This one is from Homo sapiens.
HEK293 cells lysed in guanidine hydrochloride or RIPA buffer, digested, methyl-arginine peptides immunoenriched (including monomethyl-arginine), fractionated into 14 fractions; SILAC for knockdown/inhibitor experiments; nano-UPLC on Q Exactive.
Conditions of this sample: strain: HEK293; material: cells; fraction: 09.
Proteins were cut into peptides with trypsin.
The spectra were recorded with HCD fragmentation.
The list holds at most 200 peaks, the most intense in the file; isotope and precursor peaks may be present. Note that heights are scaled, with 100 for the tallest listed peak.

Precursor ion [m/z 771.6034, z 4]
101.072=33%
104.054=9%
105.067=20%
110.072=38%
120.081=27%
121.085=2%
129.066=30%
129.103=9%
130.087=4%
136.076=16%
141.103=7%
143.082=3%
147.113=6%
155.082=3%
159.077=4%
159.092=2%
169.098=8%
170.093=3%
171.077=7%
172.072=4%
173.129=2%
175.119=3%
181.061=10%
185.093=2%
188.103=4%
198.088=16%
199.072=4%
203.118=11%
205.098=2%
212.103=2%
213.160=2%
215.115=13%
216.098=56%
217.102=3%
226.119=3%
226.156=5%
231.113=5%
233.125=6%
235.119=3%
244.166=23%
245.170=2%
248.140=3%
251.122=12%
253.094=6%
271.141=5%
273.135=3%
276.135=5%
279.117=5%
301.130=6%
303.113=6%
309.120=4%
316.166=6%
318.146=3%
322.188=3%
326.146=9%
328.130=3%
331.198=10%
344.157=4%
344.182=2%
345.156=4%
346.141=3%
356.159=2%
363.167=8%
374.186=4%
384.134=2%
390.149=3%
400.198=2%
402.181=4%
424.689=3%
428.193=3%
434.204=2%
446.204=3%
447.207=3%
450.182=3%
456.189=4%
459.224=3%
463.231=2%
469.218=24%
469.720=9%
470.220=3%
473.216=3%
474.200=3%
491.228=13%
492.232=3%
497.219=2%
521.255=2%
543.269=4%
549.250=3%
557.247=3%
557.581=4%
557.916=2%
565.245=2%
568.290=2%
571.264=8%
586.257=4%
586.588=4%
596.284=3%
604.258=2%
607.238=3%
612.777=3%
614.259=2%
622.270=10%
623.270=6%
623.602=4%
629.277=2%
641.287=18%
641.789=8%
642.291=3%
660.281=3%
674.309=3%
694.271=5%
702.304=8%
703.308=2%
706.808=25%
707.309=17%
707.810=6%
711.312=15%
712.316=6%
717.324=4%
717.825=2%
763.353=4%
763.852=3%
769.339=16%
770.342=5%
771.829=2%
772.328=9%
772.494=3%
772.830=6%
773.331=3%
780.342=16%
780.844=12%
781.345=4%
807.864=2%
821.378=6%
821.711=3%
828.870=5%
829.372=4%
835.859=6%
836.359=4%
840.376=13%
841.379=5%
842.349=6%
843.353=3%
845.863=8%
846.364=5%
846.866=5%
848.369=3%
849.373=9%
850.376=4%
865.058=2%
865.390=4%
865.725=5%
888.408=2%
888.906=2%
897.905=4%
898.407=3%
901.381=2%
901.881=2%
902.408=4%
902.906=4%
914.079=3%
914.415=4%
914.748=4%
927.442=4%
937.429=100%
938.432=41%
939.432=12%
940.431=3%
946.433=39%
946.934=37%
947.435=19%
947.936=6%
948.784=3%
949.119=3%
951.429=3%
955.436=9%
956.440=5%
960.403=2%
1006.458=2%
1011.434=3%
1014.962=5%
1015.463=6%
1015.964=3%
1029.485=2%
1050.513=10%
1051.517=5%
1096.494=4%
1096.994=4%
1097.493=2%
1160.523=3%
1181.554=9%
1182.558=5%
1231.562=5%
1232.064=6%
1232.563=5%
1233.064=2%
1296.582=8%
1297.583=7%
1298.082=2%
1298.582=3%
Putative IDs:
1. GASQFMGNVYHPPTYHDMLPAFMC[+57.0215]SPK: 99%
Modifications: carbamidomethylation on C24
Monoisotopic mass: 3082.3598 Da
Backbone bonds with an ion: 22 of 26
From protein: Protein PRRC2B (PRRC2B, Q5JSZ5)
Order not fixed by the main ion series: G1-A2, G7-V9, T14-Y15
Fragment matches: 147.113: y1; 244.166: y2; 331.198: y3; 769.339: y6; 840.376: y7; 937.429: y8; 469.218: y8²⁺; 1050.513: y9; 1181.554: y10; 1296.582: y11; 717.324: y12²⁺; 849.373: y14²⁺; 897.905: y15²⁺; 946.433: y16²⁺; 1014.962: y17²⁺; 1096.494: y18²⁺; 914.079: y23³⁺; 717.825: y24⁴⁺; 129.066: b2; 216.098: b3; 344.157: b4; 491.228: b5; 622.270: b6; 1231.562: b22²⁺; 821.378: b22³⁺; 865.058: b23³⁺; 129.103: y1-H2O; 130.087: y1-NH3; 226.156: y2-H2O; 1006.458: y17-NH3²⁺; 198.088: b3-H2O; 326.146: b4-H2O; 473.216: b5-H2O; 474.200: b5-NH3; 604.258: b6-H2O; 101.072: a2; 188.103: a3; 463.231: a5; 141.103: internal PA-CO; 159.077: internal AS; 169.098: internal PA; 172.072: internal GN; 185.093: internal SP; 235.119: internal HP; 248.140: internal QF-CO; 251.122: internal FM-CO; 253.094: internal HD; 271.141: internal GNV; 273.135: internal YH-CO; 276.135: internal QF; 279.117: internal FM; 301.130: internal YH; 303.113: internal MGN; 316.166: internal PAF; 345.156: internal SQF-H2O; 363.167: internal SQF; 384.134: internal HDM; 400.198: internal VYH; 402.181: internal TYH; 434.204: internal ASQF; 447.207: internal PAFM; 450.182: internal FMGN; 459.224: internal PPTY; 497.219: internal HDML; 596.284: internal PPTYH; 607.238: internal PAFMC[+57.0215]; 614.259: internal PTYHD; 694.271: internal PAFMC[+57.0215]S; 711.312: internal PPTYHD; 104.054: imm. M; 110.072: imm. H; 120.081: imm. F; 136.076: imm. Y; 121.085: imm. F 13C; 217.102: b3 13C; 245.170: y2 13C; 469.720: y8²⁺ 13C; 470.220: y8²⁺ 13C2; 492.232: b5 13C; 623.270: b6 13C; 712.316: internal PPTYHD 13C; 770.342: y6 13C; 821.711: b22³⁺ 13C; 841.379: y7 13C; 865.390: b23³⁺ 13C; 865.725: b23³⁺ 13C2; 898.407: y15²⁺ 13C; 914.415: y23³⁺ 13C; 914.748: y23³⁺ 13C2; 938.432: y8 13C; 939.432: y8 13C2; 940.431: y8 13C3; 946.934: y16²⁺ 13C; 947.435: y16²⁺ 13C2; 947.936: y16²⁺ 13C3; 1015.463: y17²⁺ 13C; 1015.964: y17²⁺ 13C2; 1051.517: y9 13C; 1096.994: y18²⁺ 13C; 1097.493: y18²⁺ 13C2; 1182.558: y10 13C; 1232.064: b22²⁺ 13C; 1232.563: b22²⁺ 13C2; 1233.064: b22²⁺ 13C3; 1297.583: y11 13C; 1298.582: y11 13C2